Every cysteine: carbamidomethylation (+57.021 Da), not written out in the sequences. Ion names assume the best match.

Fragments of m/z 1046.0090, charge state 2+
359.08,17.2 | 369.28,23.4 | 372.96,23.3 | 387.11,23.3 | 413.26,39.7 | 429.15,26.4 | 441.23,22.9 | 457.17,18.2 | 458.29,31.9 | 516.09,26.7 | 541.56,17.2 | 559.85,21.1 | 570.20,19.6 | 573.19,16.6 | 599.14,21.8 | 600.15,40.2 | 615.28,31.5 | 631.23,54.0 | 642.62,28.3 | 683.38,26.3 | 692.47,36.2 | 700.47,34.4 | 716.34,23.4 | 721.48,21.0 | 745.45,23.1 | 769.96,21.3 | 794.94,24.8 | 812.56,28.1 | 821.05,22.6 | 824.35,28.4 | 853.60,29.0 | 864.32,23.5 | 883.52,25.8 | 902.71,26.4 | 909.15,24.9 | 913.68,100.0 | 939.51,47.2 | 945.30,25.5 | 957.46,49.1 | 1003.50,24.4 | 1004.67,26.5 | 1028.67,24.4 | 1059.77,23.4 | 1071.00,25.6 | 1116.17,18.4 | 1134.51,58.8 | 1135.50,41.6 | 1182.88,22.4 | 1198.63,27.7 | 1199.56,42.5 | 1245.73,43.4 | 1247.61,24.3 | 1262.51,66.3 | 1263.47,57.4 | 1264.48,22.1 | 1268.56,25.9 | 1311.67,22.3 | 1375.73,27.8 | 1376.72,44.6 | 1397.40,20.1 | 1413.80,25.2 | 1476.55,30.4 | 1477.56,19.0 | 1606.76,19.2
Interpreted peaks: 413.26 [y_3], 631.23 [y_5], 1003.50 [y_9], 1134.51 [y_10], 1262.51 [y_11], 1375.73 [y_12], 1476.55 [y_13], 615.28 [b_6], 716.34 [b_7], 957.46 [b_9], 939.51 [b_9-H2O], 458.29 [a_5], 1135.50 [y_10 iso1], 1263.47 [y_11 iso1], 1477.56 [y_13 iso1]
Suggested sequence: VSADLETIQMTASLAM(ox)HEK 0.98
Molecular formula: C87H147N23O32S2
Mass error: +0.5 ppm
Cleavages seen: 7 of 18
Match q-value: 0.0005
Protein's organism: Danio rerio

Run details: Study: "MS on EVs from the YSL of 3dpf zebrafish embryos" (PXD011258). Sample origin: Danio rerio. Conditions of this sample: material: extracellular vesicles. The enzyme used for digestion was trypsin. The instrument in this experiment was LTQ Orbitrap; ions were fragmented by HCD. Fragments were measured at unit resolution, so match them within 0.5 m/z.